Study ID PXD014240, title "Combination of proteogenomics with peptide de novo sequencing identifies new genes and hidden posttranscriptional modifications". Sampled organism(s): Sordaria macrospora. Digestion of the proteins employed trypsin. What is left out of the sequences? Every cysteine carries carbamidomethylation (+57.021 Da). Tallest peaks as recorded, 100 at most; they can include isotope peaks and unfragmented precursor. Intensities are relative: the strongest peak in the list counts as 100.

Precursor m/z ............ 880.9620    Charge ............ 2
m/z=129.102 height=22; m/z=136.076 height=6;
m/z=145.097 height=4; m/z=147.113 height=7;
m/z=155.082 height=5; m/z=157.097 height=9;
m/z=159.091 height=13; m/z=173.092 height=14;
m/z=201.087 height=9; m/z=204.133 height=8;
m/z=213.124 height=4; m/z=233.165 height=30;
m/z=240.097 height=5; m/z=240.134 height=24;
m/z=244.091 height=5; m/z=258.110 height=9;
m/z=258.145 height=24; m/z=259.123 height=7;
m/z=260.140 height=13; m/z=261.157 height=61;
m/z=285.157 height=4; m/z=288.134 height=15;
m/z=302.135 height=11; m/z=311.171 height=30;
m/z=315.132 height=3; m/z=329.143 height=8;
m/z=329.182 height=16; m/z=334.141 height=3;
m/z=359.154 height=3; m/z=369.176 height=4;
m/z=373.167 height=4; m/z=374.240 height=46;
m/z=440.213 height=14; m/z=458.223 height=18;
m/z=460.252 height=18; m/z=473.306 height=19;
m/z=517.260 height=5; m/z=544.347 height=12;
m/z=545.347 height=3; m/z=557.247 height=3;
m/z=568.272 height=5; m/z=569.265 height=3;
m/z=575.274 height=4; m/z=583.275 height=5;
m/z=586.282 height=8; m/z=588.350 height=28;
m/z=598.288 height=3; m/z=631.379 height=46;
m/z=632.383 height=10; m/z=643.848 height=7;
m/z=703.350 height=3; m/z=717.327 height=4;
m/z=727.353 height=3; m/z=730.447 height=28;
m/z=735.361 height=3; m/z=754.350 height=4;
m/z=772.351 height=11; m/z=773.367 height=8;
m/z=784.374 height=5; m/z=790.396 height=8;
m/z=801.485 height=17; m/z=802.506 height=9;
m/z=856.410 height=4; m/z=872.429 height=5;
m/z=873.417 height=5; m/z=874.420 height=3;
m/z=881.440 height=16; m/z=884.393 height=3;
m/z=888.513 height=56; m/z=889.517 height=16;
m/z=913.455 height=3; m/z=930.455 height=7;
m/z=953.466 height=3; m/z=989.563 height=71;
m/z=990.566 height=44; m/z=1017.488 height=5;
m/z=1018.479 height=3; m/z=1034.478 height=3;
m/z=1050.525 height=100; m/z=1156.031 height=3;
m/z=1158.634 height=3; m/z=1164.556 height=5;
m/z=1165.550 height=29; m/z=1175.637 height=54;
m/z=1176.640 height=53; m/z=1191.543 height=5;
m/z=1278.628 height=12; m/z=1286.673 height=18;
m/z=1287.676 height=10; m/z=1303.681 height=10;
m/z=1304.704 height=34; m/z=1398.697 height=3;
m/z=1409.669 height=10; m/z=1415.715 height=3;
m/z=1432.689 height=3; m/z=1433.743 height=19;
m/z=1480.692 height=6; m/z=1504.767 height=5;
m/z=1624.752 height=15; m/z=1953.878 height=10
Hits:
1. GVTAEQWTSAVSAVIGGK (99%)
PTMs: none
Precursor mass error: -0.6 ppm
Source protein: Alanine--tRNA ligase (ALA1, A0A8S8ZG11)
Protein positions: 1047-1064
Organism: Sordaria macrospora
Measured neutral mass: 1759.909 Da
Stretches of unproven order: G1-V2
Ions assigned:
147.113  y1
204.133  y2
261.157  y3
374.240  y4
473.306  y5
544.347  y6
631.379  y7
730.447  y8
801.485  y9
888.513  y10
989.563  y11
1175.637  y12
1303.681  y13
157.097  b2
258.145  b3
329.182  b4
458.223  b5
586.282  b6
772.351  b7
873.417  b8
1158.634  y12-NH3
1286.673  y13-NH3
643.848  y13-NH3^2+
1415.715  y14-NH3
240.134  b3-H2O
311.171  b4-H2O
440.213  b5-H2O
568.272  b6-H2O
569.265  b6-NH3
754.350  b7-H2O
129.102  a2
145.097  internal TA-CO
155.082  internal TA-H2O
173.092  internal TA
201.087  internal AE
240.097  internal EQ-H2O
258.110  internal EQ
260.140  internal WT-CO
288.134  internal WT
302.135  internal TAE
329.143  internal AEQ
159.091  W immonium
545.347  y6 M+1
632.383  y7 M+1
874.420  b8 M+1
889.517  y10 M+1
990.566  y11 M+1
1176.640  y12 M+1
1287.676  y13-NH3 M+1